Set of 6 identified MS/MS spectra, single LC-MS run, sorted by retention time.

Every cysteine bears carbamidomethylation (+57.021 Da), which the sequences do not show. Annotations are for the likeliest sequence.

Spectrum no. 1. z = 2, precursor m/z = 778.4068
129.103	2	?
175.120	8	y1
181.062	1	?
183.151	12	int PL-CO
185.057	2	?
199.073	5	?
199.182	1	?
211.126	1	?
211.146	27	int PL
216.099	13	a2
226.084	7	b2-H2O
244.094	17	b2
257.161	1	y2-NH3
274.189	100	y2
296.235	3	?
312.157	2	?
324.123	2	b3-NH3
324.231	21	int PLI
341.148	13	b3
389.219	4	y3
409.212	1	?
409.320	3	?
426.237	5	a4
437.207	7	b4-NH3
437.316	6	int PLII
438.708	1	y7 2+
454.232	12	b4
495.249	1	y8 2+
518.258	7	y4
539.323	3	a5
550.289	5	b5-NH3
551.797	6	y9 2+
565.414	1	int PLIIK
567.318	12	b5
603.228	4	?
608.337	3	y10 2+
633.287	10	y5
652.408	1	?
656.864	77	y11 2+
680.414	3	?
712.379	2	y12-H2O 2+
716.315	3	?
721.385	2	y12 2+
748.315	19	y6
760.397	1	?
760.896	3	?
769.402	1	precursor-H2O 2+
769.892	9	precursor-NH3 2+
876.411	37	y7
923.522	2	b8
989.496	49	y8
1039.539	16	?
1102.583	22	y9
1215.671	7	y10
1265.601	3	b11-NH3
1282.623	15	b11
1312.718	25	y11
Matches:
1) NEPLIIKDDEDVR, firm, 99%
Share of listed intensity explained: 92% | Bonds covered: 12 of 12 | Order not fixed by the main ion series: none

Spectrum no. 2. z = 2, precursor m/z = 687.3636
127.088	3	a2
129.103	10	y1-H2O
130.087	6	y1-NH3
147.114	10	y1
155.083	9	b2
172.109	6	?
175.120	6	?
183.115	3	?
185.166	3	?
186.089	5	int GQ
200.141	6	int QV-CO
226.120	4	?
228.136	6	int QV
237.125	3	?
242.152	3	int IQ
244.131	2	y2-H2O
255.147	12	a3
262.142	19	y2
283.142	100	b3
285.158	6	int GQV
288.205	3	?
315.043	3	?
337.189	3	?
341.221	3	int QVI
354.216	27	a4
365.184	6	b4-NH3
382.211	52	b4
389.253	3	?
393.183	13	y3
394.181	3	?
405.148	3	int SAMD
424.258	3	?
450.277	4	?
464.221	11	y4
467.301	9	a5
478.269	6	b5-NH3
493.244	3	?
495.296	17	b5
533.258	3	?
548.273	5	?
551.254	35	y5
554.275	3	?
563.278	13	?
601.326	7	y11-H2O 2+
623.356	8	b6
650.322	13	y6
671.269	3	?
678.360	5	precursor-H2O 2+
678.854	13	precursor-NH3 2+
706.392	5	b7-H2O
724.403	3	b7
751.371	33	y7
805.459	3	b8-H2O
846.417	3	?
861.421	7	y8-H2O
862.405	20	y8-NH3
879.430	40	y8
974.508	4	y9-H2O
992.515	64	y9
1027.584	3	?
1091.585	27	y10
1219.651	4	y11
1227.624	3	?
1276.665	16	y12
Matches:
1) PGQVIQTVSAMDK, firm, 99%
Share of listed intensity explained: 88% | Bonds covered: 12 of 12 | Order not fixed by the main ion series: none

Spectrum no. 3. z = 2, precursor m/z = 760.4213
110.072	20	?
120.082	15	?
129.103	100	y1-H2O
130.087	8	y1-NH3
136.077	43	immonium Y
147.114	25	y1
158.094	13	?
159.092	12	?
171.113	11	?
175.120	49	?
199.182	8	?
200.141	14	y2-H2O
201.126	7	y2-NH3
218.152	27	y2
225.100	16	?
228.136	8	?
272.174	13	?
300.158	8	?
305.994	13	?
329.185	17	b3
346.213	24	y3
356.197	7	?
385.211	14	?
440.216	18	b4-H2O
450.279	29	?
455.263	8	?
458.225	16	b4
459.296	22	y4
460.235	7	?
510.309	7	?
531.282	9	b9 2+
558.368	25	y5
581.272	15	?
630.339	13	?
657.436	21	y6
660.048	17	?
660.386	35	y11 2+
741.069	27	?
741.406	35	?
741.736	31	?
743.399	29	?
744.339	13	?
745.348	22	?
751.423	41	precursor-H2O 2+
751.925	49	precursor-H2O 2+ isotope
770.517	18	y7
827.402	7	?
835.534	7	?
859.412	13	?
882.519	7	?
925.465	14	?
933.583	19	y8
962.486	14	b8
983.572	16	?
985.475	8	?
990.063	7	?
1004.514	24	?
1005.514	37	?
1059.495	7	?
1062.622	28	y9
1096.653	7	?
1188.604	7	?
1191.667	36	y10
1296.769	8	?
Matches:
1) EAKEEYLVVIQAK, good, 90%
Share of listed intensity explained: 49% | Bonds covered: 11 of 12 | Order not fixed by the main ion series: E1-A2

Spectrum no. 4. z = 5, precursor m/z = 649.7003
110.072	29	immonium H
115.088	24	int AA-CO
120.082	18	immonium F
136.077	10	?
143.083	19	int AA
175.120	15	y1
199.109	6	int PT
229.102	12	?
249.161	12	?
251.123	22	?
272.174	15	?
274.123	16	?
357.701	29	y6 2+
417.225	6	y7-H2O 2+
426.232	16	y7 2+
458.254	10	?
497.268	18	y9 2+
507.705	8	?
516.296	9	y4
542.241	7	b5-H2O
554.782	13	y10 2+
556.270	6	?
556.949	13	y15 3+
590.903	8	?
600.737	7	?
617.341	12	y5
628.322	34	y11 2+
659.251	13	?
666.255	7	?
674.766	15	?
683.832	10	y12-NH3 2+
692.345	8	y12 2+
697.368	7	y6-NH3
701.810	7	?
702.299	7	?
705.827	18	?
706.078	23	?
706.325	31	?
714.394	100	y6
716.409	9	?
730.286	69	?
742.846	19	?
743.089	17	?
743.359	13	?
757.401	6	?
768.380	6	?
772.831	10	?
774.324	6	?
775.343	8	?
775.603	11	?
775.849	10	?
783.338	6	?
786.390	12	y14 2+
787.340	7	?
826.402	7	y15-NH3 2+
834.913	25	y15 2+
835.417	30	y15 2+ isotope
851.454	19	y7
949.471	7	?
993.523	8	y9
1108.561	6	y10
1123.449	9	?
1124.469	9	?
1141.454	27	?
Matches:
1) [Acetyl]-AAMFPETLDEGMQIPSTQFDAAHPTNVQR, good, 90%
Share of listed intensity explained: 50% | Bonds covered: 11 of 28 | Order not fixed by the main ion series: A1-I14, S16-T17, N26-Q28

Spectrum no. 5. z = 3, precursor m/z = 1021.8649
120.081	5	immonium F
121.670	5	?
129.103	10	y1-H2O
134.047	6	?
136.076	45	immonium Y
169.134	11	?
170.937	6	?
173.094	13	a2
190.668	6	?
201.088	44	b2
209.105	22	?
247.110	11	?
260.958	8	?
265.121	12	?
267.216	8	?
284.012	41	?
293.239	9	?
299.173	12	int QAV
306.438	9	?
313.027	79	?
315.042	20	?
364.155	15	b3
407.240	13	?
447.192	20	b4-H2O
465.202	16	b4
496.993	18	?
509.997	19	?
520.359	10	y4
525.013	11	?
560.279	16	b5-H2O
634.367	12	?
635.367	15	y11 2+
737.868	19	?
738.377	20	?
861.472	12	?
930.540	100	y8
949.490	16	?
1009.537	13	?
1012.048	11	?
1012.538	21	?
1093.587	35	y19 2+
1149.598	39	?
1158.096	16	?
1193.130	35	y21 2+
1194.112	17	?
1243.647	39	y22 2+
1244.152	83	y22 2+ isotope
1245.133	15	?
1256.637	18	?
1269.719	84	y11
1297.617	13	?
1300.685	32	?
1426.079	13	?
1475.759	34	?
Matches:
1) AEYTLTAQAVDWETSKPLEPPSEFIIK, good, 90%
Share of listed intensity explained: 48% | Bonds covered: 9 of 26 | Order not fixed by the main ion series: A1-E2, A7-Q8, A9-K16, P17-E19, P20-E23, F24-K27

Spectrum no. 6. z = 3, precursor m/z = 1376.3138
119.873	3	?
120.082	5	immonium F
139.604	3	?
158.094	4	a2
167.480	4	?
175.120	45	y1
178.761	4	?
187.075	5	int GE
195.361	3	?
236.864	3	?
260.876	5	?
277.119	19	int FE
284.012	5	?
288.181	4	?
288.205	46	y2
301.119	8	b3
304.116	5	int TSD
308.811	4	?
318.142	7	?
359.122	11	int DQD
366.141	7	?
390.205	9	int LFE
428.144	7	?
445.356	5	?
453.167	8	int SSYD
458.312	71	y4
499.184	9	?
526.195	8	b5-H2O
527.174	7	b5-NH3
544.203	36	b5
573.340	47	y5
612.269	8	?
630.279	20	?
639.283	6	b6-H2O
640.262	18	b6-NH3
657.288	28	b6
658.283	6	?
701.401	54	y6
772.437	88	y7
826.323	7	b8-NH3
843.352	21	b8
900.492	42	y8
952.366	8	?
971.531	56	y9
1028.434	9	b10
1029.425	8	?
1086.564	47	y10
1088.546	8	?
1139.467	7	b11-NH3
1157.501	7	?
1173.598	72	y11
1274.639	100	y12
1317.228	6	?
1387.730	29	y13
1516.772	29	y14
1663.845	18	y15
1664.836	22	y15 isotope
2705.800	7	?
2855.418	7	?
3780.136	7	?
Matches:
1) ANDQDIGENAQSSYDIIDGDGTALFEITSDAQAQDGIIR, firm, 99%
Share of listed intensity explained: 86% | Bonds covered: 19 of 38 | Order not fixed by the main ion series: A1-D3, Q4-D5, G7-E8, N9-A10, Q11-L24, G36-I37

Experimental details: The specimen is from Homo sapiens. For digestion, trypsin was used. Dissociation method: HCD.